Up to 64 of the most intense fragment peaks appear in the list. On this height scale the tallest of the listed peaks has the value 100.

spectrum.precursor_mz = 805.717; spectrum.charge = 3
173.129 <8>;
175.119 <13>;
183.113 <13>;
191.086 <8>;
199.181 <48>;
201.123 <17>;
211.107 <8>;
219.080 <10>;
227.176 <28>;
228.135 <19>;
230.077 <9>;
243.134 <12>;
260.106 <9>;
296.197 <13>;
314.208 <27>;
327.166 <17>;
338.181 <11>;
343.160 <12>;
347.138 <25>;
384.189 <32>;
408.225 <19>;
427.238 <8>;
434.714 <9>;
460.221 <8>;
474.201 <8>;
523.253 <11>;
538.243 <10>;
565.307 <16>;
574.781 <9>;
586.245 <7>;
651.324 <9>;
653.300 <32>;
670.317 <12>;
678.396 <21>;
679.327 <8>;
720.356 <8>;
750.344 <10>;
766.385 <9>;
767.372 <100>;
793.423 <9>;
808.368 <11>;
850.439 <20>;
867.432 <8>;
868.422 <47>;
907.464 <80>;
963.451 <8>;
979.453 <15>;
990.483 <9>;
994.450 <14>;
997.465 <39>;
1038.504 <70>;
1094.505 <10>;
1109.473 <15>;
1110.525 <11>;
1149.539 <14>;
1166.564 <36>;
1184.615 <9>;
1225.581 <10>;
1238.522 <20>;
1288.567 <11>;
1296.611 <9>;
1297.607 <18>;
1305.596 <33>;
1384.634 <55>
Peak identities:
- y_3 +NFK, 408.225
- y_4 +N[+0.9840], 523.253
- y_5 +F, 670.317
- y_6 +P, 767.372
- y_6++, 384.189
- y_7 +T, 868.422
- y_7++, 434.714
- y_8 +E, 997.465
- y_10 +DI, 1225.581
- y_11 +A, 1296.611
- y_18++, 1094.505
- b_2 +LN, 228.135
- b_3 +D, 343.160
- b_5 +NE, 586.245
- b_8 +YKL, 990.483
- b_11 +EAD, 1305.596
- b_11++, 653.300
- y_6-NH3, 750.344
- y_8-H2O, 979.453
- b_2-NH3, 211.107
- b_11-NH3, 1288.567
- PFN[+0.9840]N internal, 474.201
Candidate peptides:
1. LNDNEYKLEADIETPFN[+0.9840]NFK (98%)
Modifications: deamidation on N17
Chemical formula: C108H159N25O38
Calculated mass: 2414.1278 Da
Matched intensity: 37%
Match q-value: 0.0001
Source protein: Apolipophorin (PSYICH_LOCUS3168, A0A9P0CET2)
Position in protein: 1807-1826

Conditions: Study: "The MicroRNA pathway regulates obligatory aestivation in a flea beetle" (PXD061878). The sample was taken from Psylliodes chrysocephalus. Recorded for this sample: material: whole body, adult females (pool of 4). For digestion, trypsin was used. Tandem mass spectra were obtained on Q Exactive by means of HCD fragmentation.